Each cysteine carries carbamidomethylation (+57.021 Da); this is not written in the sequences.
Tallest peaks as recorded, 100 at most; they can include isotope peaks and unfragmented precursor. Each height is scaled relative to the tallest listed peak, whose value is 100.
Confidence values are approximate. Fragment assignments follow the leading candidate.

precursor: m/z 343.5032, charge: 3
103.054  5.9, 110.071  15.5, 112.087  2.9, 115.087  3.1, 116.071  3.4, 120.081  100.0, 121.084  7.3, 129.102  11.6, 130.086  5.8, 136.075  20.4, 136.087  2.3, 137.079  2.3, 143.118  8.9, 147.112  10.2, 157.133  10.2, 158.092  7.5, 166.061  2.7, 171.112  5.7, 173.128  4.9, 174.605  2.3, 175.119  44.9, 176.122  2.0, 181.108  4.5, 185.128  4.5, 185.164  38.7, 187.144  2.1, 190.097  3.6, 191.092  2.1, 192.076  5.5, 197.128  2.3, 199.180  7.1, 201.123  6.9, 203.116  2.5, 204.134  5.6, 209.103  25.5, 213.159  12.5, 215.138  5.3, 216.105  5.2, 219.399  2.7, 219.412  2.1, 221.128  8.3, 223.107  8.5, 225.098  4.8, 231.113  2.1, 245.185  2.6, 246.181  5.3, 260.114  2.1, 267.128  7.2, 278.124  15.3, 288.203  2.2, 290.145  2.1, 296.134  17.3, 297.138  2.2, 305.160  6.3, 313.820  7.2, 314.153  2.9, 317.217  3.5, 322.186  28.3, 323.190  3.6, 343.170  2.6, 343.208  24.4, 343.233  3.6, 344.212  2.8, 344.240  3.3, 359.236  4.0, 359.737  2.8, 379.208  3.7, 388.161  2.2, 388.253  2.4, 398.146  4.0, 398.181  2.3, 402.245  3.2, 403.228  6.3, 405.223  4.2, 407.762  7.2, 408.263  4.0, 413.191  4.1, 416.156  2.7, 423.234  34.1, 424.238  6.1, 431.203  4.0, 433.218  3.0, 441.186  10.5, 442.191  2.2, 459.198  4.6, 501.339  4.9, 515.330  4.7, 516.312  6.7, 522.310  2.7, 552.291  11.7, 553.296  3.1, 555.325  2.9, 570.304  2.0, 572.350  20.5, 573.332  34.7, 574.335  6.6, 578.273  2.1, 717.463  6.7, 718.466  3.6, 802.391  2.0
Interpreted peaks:
* 175.119 = y1 +R
* 322.186 = y2 +F
* 423.234 = y3 +T
* 570.304 = y4 +F
* 209.103 = b2 +AH
* 296.134 = b3 +S
* 459.198 = b4 +Y
* 158.092 = y1-17
* 305.160 = y2-17
* 405.223 = y3-18
* 203.116 = y3-18^2
* 552.291 = y4-18
* 802.391 = y6-18
* 191.092 = b2-18
* 278.124 = b3-18
* 441.186 = b4-18
* 181.108 = a2
* 431.203 = a4
* 225.098 = int. HS
* 388.161 = int. HSY
* 110.071 = immonium H
* 112.087 = immonium R-17
* 120.081 = immonium F
* 136.075 = immonium Y
* 121.084 = immonium F iso1
* 137.079 = immonium Y iso1
* 176.122 = y1 iso1
* 297.138 = b3 iso1
* 323.190 = y2 iso1
* 424.238 = y3 iso1
* 442.191 = b4-18 iso1
* 553.296 = y4-18 iso1
Putative IDs:
1. AHSYFTFR, confident, 99%
Modifications: none
Explained intensity: 49%
Backbone bonds with an ion: 6 of 7
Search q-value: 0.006
Observed mass: 1027.488 Da

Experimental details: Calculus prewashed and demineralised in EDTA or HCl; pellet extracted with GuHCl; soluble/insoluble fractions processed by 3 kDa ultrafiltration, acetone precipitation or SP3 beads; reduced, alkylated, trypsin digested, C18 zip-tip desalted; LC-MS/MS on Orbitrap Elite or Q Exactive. Conditions of this sample: organism: Homo sapiens; material: ancient dental calculus; protein fraction: insoluble (GuHCl). Protein cleavage by trypsin.